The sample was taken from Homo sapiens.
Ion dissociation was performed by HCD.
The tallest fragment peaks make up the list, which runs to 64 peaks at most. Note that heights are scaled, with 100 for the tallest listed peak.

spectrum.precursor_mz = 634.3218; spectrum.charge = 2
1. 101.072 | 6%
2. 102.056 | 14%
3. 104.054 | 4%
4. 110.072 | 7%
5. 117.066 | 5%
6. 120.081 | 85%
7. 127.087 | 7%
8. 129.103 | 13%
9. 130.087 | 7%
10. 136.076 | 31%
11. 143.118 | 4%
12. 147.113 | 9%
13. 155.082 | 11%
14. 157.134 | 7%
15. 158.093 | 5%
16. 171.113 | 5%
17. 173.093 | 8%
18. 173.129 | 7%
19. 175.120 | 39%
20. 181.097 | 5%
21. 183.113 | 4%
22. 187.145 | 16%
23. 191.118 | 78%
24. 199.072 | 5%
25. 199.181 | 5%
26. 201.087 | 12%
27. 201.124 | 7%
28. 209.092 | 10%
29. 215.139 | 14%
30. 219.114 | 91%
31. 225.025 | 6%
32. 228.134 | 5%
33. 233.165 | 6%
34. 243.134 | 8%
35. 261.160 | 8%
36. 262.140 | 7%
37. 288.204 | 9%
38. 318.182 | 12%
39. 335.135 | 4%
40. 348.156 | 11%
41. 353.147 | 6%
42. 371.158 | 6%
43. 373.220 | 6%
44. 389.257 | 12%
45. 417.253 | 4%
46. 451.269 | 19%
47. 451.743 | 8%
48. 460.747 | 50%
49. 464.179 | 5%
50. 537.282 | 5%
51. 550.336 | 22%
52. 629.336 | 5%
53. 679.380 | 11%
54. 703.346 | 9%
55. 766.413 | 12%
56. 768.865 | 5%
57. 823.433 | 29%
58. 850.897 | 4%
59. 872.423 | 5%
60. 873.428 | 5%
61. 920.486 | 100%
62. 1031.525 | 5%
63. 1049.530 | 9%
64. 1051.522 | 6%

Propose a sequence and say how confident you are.
1) FAEPGSEVYLR (confident, 99%)

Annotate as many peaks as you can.
imm E 102.056 | imm F 120.081 | int(PG-CO) 127.087 | imm Y 136.076 | int(PG) 155.082 | y1-NH3 158.093 | int(AE-CO) 173.093 | y1 175.120 | a2 191.118 | int(AE) 201.087 | b2 219.114 | y2 288.204 | b3 348.156 | int(EPGS) 371.158 | y3 451.269 | y8-H2O(2+) 451.743 | y8(2+) 460.747 | y4 550.336 | y5 679.380 | y6 766.413 | y7 823.433 | y8 920.486 | y9-H2O 1031.525 | y9 1049.530

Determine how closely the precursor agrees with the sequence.
From the calculated m/z, 634.3195, an error of +3.6 ppm follows.

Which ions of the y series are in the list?
y1, y2, y3, y4, y5, y6, y7, y8 and y9.

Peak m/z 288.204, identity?
m/z 288.204 is labelled y2, which refers to the last 2 residues (LR), charge 1+.